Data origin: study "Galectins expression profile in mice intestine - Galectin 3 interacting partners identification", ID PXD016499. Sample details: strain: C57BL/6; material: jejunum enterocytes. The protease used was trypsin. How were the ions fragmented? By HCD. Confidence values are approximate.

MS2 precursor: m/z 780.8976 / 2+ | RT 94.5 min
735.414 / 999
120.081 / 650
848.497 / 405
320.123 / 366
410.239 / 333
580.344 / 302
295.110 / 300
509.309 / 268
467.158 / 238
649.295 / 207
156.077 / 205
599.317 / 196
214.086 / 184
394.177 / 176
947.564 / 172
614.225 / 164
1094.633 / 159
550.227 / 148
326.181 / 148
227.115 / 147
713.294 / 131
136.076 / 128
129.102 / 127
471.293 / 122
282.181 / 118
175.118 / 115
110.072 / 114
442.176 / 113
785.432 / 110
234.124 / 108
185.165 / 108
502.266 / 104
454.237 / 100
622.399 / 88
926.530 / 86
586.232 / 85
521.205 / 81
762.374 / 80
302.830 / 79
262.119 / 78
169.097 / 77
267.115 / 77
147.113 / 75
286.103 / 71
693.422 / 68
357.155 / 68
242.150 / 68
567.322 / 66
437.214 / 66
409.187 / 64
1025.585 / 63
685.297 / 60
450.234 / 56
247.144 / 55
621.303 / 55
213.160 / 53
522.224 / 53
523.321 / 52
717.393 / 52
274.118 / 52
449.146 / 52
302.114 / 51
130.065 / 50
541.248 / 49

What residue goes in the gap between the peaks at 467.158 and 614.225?
Peak-to-peak difference 147.067; matches phenylalanine (F), residue mass 147.068.

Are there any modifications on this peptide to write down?
Yes; oxidation on M4.

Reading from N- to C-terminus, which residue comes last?
It is histidine (H).

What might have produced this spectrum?
GDFM[Oxidation]FVIPALQVAH, probability 0.99

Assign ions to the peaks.
y1 at 156.077, y2 at 227.115, y3 at 326.181, y4 at 454.237, y5 at 567.322, y7 at 735.414, y8 at 848.497, y9 at 947.564, y10 at 1094.633, b3 at 320.123, b4 at 467.158, b5 at 614.225, b6 at 713.294, y4-NH3 at 437.214, b3-H2O at 302.114, b4-H2O at 449.146, b5-CH4SO at 550.227, b6-CH4SO at 649.295, b7-CH4SO at 762.374, a5 at 586.232, a6 at 685.297, int. PA at 169.097, int. VI-CO at 185.165, int. VI at 213.160, int. LQ at 242.150, int. FV at 247.144, int. FM[Oxidation]-CO at 267.115, int. IPA at 282.181, int. FM[Oxidation] at 295.110, int. M[Oxidation]FV at 394.177, int. PALQ at 410.239, int. FM[Oxidation]F at 442.176, int. PALQV at 509.309, int. FM[Oxidation]FV at 541.248, int. PALQVA at 580.344, imm(H) at 110.072, imm(F) at 120.081

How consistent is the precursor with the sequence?
Calculation gives m/z 780.8976, hence an error of 0.0 ppm.

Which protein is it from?
Pyrethroid hydrolase Ces2a (Ces2a, Q8QZR3), residues 411 to 424; it is shared, with other genes numbering 2.

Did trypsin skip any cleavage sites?
No.